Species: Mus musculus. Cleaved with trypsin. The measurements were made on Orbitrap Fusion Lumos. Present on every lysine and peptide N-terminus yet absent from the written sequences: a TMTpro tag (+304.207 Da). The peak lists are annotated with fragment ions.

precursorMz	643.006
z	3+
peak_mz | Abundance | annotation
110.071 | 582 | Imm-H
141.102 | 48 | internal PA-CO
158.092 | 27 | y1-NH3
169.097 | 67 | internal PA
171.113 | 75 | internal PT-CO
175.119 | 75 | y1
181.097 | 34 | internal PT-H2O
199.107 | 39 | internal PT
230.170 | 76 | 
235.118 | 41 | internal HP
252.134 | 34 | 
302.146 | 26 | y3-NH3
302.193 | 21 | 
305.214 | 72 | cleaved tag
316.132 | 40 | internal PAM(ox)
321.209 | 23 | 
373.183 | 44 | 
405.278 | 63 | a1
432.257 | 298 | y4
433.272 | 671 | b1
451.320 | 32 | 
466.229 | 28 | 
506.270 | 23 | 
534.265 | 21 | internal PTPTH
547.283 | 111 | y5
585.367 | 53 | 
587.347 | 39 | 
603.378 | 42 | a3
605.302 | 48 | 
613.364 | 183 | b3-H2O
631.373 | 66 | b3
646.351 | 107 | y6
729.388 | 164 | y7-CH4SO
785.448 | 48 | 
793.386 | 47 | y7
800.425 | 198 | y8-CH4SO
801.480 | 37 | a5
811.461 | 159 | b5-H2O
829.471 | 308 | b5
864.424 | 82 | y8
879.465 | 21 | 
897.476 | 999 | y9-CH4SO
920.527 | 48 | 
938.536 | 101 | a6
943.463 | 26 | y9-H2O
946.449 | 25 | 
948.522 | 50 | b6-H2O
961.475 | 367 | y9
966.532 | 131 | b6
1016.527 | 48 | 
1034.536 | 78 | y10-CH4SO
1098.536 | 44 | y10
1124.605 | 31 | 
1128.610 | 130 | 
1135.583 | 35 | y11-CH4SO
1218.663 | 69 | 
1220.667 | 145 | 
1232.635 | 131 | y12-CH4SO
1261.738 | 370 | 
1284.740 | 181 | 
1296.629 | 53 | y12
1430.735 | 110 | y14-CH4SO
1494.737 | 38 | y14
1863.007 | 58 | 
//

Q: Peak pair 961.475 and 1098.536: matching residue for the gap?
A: A residue mass of 137.059, that of histidine (H), matches the observed gap of 137.061.

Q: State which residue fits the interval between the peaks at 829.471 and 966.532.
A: A gap of 137.061 fits histidine (H), residue mass 137.059.

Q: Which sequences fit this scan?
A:
* QPTPTHPAM(ox)VDLSGR [secure, 99%]

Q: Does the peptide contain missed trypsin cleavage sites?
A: Missed sites: 0.

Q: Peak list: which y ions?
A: y1, y4, y5, y6, y7, y8, y9, y10, y12 and y14.

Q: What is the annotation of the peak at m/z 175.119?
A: Peak at m/z 175.119, assigned y1: the last residue (R), charge 1+.